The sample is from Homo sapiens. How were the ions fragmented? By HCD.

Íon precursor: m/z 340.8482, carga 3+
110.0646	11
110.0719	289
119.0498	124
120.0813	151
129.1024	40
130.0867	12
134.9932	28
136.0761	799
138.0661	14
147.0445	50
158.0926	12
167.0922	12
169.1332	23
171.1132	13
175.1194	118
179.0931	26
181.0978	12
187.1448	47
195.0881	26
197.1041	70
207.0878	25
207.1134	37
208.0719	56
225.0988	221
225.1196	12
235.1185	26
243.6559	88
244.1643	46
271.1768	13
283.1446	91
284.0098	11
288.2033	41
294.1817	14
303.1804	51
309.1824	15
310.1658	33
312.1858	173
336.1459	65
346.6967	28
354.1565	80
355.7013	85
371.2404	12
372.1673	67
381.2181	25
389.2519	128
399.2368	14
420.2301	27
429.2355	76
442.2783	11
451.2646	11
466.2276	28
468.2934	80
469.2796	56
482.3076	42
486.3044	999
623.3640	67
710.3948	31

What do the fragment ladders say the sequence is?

Precursor neutral mass is 1019.523 Da (m/z 340.8482, charge state 3+).

y ions read from the C-terminal end; the starting point is water plus a proton (19.018):
y1 175.1194: +156.1016 = R
y2 288.2033: +113.0839 = L/I
y3 389.2519: +101.0486 = T
y4 486.3044: +97.0525 = P
y5 623.3640: +137.0596 = H
y6 710.3948: +87.0308 = S
From the end of the y ladder to the whole peptide (MH+): 310.14 = maybe F + Y; order not shown

Sequence with mass gaps: <gap 310.14>SHPTLR. Each L may be isoleucine.

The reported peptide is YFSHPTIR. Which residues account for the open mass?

310.14: YF, 310.132 by calculation
The whole peptide comes to 1019.519 Da, against 1019.523 measured.

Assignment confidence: 99%
Fragment assignments:
175.1194 → y1 +R
288.2033 → y2 +I
389.2519 → y3 +T
486.3044 → y4 +P
243.6559 → y4++
623.3640 → y5 +H
312.1858 → y5++
710.3948 → y6 +S
355.7013 → y6++
429.2355 → y7++ +F
158.0926 → y1-NH3
271.1768 → y2-NH3
371.2404 → y3-H2O
468.2934 → y4-H2O
469.2796 → y4-NH3
303.1804 → y5-H2O++
346.6967 → y6-H2O++
420.2301 → y7-H2O++
283.1446 → a2
197.1041 → int SH-CO
207.0878 → int SH-H2O
225.0988 → int SH
235.1185 → int HP
354.1565 → int FSH-H2O
372.1673 → int FSH
110.0719 → imm H
120.0813 → imm F
136.0761 → imm Y